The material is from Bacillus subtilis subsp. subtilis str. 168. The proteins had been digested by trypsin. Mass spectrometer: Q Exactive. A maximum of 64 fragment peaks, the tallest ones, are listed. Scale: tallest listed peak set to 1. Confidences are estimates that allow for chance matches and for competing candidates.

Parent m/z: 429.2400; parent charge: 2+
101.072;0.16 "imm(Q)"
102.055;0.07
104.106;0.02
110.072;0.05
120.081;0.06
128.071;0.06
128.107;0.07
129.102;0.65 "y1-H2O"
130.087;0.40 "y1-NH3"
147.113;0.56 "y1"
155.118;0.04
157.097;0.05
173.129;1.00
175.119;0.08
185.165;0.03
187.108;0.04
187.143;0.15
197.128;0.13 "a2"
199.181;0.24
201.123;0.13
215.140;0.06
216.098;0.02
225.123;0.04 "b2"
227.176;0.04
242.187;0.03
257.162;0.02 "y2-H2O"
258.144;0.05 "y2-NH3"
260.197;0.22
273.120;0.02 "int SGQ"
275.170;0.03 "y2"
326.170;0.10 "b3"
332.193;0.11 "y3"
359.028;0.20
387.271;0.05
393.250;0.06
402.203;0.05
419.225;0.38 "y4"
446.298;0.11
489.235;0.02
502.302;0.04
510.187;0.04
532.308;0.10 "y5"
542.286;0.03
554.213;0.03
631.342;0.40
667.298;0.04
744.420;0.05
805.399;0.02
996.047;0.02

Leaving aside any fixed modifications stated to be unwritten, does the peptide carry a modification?
Yes, specifically cyclisation to pyroglutamate on the N-terminus.

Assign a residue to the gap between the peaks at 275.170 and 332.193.
The gap is 57.023, which matches glycine (G), residue mass 57.021.

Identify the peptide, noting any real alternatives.
[Gln->pyro-Glu]-QLTLSGQK (firm)

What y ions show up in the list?
y1, y2, y3, y4 and y5.

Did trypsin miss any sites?
The peptide contains none.